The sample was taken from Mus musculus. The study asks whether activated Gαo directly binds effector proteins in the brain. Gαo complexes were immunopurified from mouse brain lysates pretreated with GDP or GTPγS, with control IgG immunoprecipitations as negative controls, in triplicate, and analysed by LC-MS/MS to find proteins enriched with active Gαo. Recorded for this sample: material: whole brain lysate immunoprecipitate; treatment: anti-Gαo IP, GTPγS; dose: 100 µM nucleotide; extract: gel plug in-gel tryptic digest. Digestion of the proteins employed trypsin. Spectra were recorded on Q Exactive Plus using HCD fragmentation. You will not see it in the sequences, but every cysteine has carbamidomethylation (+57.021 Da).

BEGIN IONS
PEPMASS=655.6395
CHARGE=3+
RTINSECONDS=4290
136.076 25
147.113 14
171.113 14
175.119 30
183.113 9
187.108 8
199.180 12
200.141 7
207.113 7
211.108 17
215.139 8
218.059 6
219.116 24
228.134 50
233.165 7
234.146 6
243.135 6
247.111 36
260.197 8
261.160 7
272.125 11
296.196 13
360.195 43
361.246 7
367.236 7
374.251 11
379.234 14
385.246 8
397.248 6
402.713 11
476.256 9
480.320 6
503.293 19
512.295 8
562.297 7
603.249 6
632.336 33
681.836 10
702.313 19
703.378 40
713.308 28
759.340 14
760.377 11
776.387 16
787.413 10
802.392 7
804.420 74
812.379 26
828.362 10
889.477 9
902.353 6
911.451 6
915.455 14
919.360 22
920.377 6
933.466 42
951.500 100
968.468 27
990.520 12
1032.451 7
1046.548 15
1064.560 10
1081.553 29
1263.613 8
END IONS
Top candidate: [Acetyl]-KMEDGVGCLETAEEAKR
Assignment confidence: fairly confident
Runners-up: n/a
Modified residues: acetylation on the N-terminus | Chemical formula: C79H133N23O31S2 | Mass error: -0.6 ppm | From protein: Myosin-9 (Myh9, Q8VDD5) | Position in protein: 1372-1388 | Stretches of unproven order: M2-G5, A15-K16
Interpreted peaks:
ion	m/z
y1	175.119
y3	374.251
y4	503.293
y5	632.336
y6	703.378
y7	804.420
y7(2+)	402.713
y8	933.466
y9	1046.548
y11	1263.613
y12(2+)	681.836
b1	171.113
b5	603.249
b6	702.313
b7	759.340
b8	919.360
b9	1032.451
y8-18	915.455
int. DGV	272.125